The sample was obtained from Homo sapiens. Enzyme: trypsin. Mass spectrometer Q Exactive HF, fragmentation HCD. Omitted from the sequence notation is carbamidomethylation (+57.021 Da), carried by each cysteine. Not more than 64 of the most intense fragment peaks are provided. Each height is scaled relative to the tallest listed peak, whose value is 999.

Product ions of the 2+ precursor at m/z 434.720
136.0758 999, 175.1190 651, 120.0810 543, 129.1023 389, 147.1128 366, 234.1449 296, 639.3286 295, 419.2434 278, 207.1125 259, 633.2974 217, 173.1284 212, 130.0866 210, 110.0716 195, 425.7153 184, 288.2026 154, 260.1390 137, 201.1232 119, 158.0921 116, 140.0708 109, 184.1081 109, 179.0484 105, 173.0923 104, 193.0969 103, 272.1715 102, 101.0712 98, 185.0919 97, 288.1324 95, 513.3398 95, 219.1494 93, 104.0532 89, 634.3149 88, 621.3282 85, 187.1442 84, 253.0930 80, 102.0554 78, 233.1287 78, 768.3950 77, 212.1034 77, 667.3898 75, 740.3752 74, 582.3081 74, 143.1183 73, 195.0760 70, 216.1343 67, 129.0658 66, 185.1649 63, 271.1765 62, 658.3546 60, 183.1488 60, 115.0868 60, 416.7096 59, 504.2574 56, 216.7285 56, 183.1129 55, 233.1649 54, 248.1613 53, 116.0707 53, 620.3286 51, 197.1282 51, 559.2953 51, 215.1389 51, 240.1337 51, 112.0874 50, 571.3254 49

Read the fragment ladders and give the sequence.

Precursor m/z 434.720 at 2+ works out to 867.425 Da neutral mass.

The y ladder begins at 19.018 (water plus a proton) and is read from the C-terminus:
y1 175.1190: +156.1012 = R
y2 288.2026: +113.0836 = L/I
y3 419.2434: +131.0408 = M
y4 582.3081: +163.0647 = Y
y5 639.3286: +57.0205 = G
y6 740.3752: +101.0466 = T
Interval from the last y ion to the full peptide (MH+): 128.06 = Q

The peptide in the match is QTGYMLR, at 867.427 Da by calculation. Telling L from I takes more than these masses.

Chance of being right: 0.99
Fragment ions:
175.1190: y1
288.2026: y2
419.2434: y3
582.3081: y4
639.3286: y5
740.3752: y6
158.0921: y1-NH3
271.1765: y2-NH3
212.1034: b2-H2O
101.0712: a1
425.7153: precursor-H2O++
104.0532: immonium M
112.0874: immonium R-NH3
136.0758: immonium Y